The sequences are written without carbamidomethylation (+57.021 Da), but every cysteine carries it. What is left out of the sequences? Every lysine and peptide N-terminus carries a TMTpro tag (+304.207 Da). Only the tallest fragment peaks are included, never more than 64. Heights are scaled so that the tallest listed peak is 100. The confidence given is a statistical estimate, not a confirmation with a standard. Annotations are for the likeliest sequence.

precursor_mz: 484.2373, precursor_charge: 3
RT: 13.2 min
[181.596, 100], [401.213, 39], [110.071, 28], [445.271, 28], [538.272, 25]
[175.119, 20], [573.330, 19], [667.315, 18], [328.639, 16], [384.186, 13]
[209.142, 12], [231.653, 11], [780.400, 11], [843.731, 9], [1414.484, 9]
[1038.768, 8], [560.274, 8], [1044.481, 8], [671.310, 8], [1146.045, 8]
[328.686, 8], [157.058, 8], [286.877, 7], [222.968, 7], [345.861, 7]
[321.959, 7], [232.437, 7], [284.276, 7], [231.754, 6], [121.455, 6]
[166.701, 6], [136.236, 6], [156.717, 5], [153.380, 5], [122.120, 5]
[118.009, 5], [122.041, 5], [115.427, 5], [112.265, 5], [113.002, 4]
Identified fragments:
175.119,y1
401.213,y3
538.272,y4
667.315,y5
780.400,y6
671.310,b3
384.186,y3-NH3
445.271,b2-H3PO4
573.330,b3-H3PO4
110.071,H immonium
Interpretation: S[Phospho]AQLEHPER
Probability: 99%
Mods: phosphorylation on S1
Molecular formula: C52[13C]7H97N16[15N]2O22P
Precursor error: -2.6 ppm
Source protein: Unconventional myosin-XVIIIa (Myo18a, A0A4Y5WWJ7)
Residues: 2261-2269
Taxon: Mus musculus
Observed mass: 1449.690 Da
Stretches of unproven order: S1-Q3, P7-E8

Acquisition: The specimen is from Mus musculus. Sample details: strain: Collaborative Cross strains (mixed in multiplex); material: heart; treatment: fasted 6 hours; extract: Fe-NTA phosphopeptide enrichment; multiplexed samples: male and female mice of 58 Collaborative Cross strains plus pooled reference. Protease used: trypsin. Fragmented using HCD.